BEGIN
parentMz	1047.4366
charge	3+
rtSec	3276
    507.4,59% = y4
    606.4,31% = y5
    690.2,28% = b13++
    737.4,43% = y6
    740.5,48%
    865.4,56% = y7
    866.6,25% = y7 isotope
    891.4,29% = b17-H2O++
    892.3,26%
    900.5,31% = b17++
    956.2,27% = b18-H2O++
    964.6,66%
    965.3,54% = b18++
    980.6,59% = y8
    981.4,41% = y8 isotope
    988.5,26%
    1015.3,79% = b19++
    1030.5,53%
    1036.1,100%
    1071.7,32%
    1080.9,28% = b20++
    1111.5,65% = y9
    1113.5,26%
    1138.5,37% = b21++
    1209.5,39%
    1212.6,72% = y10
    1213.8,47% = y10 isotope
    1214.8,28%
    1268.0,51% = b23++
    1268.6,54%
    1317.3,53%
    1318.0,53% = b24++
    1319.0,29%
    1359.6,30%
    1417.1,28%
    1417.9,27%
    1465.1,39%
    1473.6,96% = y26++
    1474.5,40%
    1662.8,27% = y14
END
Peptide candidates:
* GHNDGEDSLTHTDVSSFQ[+0.9840]TMDQMVSNMR (0.40)
* GHN[+0.9840]DGEDSLTHTDVSSFQTMDQMVSNMR (0.35)
* anything else (0.25)
Precursor neutral mass: 3139.288 Da

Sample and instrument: The sample was prepared from Homo sapiens. Cleaved with trypsin. Instrument = LTQ Orbitrap Velos; fragmentation = CID. Low-resolution MS/MS; allow 0.5 m/z on fragment masses.